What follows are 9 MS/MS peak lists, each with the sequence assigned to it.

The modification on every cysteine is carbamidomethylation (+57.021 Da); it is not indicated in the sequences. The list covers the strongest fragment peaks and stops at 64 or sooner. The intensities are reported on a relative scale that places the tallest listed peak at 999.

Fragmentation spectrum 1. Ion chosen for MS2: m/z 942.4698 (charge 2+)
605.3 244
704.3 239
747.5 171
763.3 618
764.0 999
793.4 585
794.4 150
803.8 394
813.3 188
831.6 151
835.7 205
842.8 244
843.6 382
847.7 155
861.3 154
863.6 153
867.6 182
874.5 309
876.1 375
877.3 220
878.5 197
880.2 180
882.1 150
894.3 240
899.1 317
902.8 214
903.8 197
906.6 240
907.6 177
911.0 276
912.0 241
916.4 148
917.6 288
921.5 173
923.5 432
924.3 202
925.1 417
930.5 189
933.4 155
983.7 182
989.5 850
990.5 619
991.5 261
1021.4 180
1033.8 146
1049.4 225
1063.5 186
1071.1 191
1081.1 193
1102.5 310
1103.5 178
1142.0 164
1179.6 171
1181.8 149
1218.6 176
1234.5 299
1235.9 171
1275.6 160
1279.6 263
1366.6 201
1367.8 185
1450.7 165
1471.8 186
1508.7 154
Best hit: M[+15.9949]VEAASSEFIVVIDETK
Probability: 0.90
Chemical formula: C82H134N18O30S | Precursor error: +0.9 ppm | Bonds covered: 4 of 16 | Protein match: ribose-5-phosphate isomerase (KP509_16G077200, A0A8T2T4B2) | Protein's organism: Ceratopteris richardii | Measured neutral mass: 1882.925 Da
Peak identities:
b6 or y5: 605.3
y6: 704.3
y8: 916.4
parent-18^2: 933.4
y9 or b10-18: 1063.5
y11 or b12: 1279.6
y12: 1366.6
y12 iso1: 1367.8
y14: 1508.7

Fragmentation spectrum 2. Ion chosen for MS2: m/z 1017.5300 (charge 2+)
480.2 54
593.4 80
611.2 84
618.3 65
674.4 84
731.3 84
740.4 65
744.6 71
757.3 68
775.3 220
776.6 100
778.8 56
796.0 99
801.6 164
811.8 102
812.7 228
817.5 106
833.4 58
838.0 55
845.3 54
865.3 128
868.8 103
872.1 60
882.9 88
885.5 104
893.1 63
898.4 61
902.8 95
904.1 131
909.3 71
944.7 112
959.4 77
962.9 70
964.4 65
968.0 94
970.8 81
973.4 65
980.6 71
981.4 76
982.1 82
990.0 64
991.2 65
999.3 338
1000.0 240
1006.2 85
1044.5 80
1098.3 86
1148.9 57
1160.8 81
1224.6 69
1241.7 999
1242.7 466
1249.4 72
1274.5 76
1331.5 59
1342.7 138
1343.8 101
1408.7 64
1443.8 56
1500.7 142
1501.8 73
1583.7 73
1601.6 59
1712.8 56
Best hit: FTLATGTTPGQDLNLSLER
Probability: 0.90
Chemical formula: C88H144N24O31 | Precursor error: +1.2 ppm | Bonds covered: 7 of 18 | Protein match: valine--tRNA ligase (KP509_08G062000, A0A8T2U657) | Protein's organism: Ceratopteris richardii | Measured neutral mass: 2033.045 Da
Peak identities:
b7-18: 674.4
y6: 731.3
b8-18: 775.3
y15^2: 801.6
y8: 959.4
y11-17: 1224.6
y11: 1241.7
y11 iso1: 1242.7
y12: 1342.7
y12 iso1: 1343.8
y13: 1443.8
y14: 1500.7
y14 iso1: 1501.8
y15-18: 1583.7
b17-18: 1712.8

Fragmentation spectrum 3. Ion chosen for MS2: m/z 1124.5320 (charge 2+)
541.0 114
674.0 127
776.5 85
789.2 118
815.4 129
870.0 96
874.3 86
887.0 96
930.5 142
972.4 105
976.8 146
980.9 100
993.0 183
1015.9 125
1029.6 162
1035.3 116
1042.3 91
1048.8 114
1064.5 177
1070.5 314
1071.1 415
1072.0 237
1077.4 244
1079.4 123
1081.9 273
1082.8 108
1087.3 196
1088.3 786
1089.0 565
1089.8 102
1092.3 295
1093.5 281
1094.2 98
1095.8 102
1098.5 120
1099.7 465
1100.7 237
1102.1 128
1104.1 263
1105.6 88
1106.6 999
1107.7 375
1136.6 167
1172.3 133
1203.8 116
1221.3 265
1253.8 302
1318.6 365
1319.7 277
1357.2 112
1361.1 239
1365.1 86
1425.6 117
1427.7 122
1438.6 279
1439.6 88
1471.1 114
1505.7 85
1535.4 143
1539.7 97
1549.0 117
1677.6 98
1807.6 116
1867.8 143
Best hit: EDVVKEDDPTNNVPDTVFSK
Probability: 0.90
Chemical formula: C96H150N24O38 | Precursor error: -2.2 ppm | Bonds covered: 5 of 19 | Protein match: phenylalanine--tRNA ligase (KP509_07G024500, A0A8T2UGM6) | Protein's organism: Ceratopteris richardii | Measured neutral mass: 2247.049 Da
Peak identities:
b7: 815.4
b8: 930.5
y12: 1318.6
y12 iso1: 1319.7
b13-17: 1438.6
b13-17 iso1: 1439.6
y14: 1549.0
y15: 1677.6
b17: 1867.8

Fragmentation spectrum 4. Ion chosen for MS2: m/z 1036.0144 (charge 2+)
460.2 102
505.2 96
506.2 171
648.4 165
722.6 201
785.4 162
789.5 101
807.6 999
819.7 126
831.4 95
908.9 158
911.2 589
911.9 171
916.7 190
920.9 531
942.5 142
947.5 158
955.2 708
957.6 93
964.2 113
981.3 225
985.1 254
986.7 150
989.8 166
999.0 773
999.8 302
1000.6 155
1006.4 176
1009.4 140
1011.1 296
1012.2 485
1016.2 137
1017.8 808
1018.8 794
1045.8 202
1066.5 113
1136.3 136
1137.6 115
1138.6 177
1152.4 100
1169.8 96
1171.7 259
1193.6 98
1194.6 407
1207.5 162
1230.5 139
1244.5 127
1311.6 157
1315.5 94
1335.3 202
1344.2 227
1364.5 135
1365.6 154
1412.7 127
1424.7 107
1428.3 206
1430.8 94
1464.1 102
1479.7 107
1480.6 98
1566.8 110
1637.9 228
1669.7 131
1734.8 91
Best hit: AYQAASNTAGTDLPSTHPIR
Probability: 0.90
Chemical formula: C88H139N27O31 | Precursor error: +0.6 ppm | Bonds covered: 5 of 19 | Protein match: 14-3-3 domain-containing protein (KP509_22G004100, A0A8T2S5G4) | Protein's organism: Ceratopteris richardii | Measured neutral mass: 2070.014 Da
Peak identities:
b5: 505.2
b8-18 or y7-18: 789.5
y7 or b8: 807.6
y16^2: 819.7
y8: 920.9
y11: 1193.6
b15-18: 1430.8
y14: 1479.7
y14 iso1: 1480.6
y15: 1566.8
y16: 1637.9

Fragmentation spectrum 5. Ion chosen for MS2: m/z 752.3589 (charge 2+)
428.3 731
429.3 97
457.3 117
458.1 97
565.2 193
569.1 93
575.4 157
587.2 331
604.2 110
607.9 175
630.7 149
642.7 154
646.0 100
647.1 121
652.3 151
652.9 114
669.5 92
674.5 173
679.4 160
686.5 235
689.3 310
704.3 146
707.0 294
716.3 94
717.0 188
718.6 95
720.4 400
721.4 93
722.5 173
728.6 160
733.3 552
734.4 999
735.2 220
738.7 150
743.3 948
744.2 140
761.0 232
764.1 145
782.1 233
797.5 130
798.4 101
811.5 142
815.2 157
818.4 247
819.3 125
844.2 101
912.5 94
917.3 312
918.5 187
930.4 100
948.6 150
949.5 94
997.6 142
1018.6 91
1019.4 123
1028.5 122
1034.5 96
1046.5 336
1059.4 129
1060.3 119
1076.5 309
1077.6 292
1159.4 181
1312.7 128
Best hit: TNELEVENM[+15.9949]PGVR
Probability: 0.99
Chemical formula: C61H102N18O24S | Precursor error: -0.2 ppm | Bonds covered: 7 of 12 | Protein match: histidinol dehydrogenase (KP509_29G061700, A0A8T2R976) | Protein's organism: Ceratopteris richardii | Measured neutral mass: 1502.703 Da
Peak identities:
y4: 428.3
y4 iso1: 429.3
y5: 575.4
b5: 587.2
b6: 686.5
y6: 689.3
parent-18^2: 743.3
y7: 818.4
y7 iso1: 819.3
b8-17: 912.5
y8: 917.3
y9: 1046.5
b9: 1076.5
y10: 1159.4

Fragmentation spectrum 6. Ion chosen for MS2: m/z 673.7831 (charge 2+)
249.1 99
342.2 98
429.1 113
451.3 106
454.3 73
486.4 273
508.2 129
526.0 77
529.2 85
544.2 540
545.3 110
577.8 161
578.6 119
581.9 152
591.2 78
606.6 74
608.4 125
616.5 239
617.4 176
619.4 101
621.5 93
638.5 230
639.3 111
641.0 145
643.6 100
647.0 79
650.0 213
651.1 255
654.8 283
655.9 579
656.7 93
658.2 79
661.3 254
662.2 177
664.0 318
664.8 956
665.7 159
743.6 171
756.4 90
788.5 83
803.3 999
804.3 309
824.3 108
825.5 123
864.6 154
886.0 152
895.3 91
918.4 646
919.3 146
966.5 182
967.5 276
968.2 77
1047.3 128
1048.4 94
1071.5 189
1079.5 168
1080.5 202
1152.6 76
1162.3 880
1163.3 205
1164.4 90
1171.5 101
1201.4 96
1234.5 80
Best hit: IADEDPDEADEK
Probability: 0.99
Chemical formula: C54H83N13O27 | Precursor error: -0.4 ppm | Bonds covered: 6 of 11 | Protein match: Endoplasmin homolog (KP509_32G055000, A0A8T2QTH4) | Protein's organism: Ceratopteris richardii | Measured neutral mass: 1345.552 Da
Peak identities:
b4: 429.1
b5: 544.2
b5 iso1: 545.3
y10^2: 581.9
y5: 591.2
parent-18^2: 664.8
b7: 756.4
y7: 803.3
y7 iso1: 804.3
y8: 918.4
y8 iso1: 919.3
y9: 1047.3
y9 iso1: 1048.4
b10: 1071.5
y10: 1162.3
y10 iso1: 1163.3

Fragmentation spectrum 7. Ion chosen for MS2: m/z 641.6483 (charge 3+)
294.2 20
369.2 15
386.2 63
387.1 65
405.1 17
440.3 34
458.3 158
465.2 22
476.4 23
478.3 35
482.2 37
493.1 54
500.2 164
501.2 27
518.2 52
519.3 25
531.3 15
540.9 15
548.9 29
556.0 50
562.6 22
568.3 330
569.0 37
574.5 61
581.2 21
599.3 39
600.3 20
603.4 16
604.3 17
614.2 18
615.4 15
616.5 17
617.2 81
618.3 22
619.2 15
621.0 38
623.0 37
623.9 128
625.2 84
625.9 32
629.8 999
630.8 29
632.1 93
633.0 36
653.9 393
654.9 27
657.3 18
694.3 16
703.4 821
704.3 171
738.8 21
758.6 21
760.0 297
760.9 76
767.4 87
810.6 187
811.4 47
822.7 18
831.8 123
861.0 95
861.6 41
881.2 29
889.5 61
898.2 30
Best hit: DSTTIVGDGTTQEEVSKR
Probability: 0.90
Chemical formula: C77H131N23O34 | Precursor error: +0.1 ppm | Bonds covered: 8 of 17 | Protein match: Uncharacterized protein (KP509_21G040000, A0A8T2SCQ5) | Protein's organism: Ceratopteris richardii | Measured neutral mass: 1921.923 Da
Peak identities:
b5-18: 500.2
b5-18 iso1: 501.2
b5: 518.2
y10^2: 568.3
b6-18: 599.3
b6: 617.2
y11^2: 625.2
y12^2: 653.9
y13^2: 703.4
y14^2: 760.0
b15^2: 767.4
y15^2: 810.6
y16^2: 861.0

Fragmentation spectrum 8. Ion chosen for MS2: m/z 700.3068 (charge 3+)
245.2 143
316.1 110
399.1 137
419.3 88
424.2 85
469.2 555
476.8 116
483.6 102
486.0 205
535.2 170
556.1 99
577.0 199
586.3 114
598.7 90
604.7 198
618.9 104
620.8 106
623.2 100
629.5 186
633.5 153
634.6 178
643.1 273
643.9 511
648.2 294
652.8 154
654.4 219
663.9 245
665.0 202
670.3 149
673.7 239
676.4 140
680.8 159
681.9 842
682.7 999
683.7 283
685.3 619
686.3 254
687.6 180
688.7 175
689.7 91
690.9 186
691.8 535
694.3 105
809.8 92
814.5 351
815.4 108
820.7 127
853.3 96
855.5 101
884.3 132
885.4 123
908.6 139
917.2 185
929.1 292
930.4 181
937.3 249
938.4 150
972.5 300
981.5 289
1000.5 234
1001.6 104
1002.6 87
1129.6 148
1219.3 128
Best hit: HEESKDEDEADEPAGEIAK
Probability: 0.99
Chemical formula: C85H131N23O39 | Precursor error: +0.5 ppm | Bonds covered: 9 of 18 | Protein match: Calnexin (KP509_17G045700, A0A8T2SXH7) | Protein's organism: Ceratopteris richardii | Measured neutral mass: 2097.899 Da
Peak identities:
y12^2: 623.2
y7: 685.3
y7 iso1: 686.3
y13^2: 687.6
parent-18^3: 694.3
y8: 814.5
y8 iso1: 815.4
b15^2: 820.7
b7: 855.5
y17^2: 917.2
y18-18^2: 972.5
y18^2: 981.5
y10: 1000.5
y10 iso1: 1001.6
y11: 1129.6

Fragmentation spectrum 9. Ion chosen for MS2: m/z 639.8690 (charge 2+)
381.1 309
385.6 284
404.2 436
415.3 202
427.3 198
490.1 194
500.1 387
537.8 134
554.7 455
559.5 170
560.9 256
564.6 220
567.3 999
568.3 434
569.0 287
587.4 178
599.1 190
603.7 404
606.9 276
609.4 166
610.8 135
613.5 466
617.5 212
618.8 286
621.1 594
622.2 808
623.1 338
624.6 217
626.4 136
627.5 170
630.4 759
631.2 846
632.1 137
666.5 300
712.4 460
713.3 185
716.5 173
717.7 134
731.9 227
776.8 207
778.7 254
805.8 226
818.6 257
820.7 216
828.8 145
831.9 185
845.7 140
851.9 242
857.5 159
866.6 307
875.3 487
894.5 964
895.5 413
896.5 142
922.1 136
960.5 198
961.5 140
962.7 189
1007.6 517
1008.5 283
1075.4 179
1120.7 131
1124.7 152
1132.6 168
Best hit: ASLLDLVYSLGK
Probability: 0.99
Chemical formula: C59H99N13O18 | Precursor error: +0.3 ppm | Bonds covered: 9 of 11 | Protein match: Plastid lipid-associated protein/fibrillin conserved domain-containing protein (KP509_10G019900, A0A8T2TVF8) | Protein's organism: Ceratopteris richardii | Measured neutral mass: 1277.723 Da
Peak identities:
y4: 404.2
b5: 500.1
y10^2: 560.9
y5: 567.3
y5 iso1: 568.3
b6: 613.5
parent-18^2: 631.2
y6: 666.5
b7: 712.4
b7 iso1: 713.3
b8-18: 857.5
y8: 894.5
y8 iso1: 895.5
b9: 962.7
y9: 1007.6
y9 iso1: 1008.5
y10: 1120.7
b11: 1132.6

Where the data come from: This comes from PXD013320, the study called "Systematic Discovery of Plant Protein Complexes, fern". Origin (species): Ceratopteris richardii. The digesting enzyme was trypsin. The measurements were made on Orbitrap Fusion. Fragment m/z values are accurate only to about 0.5.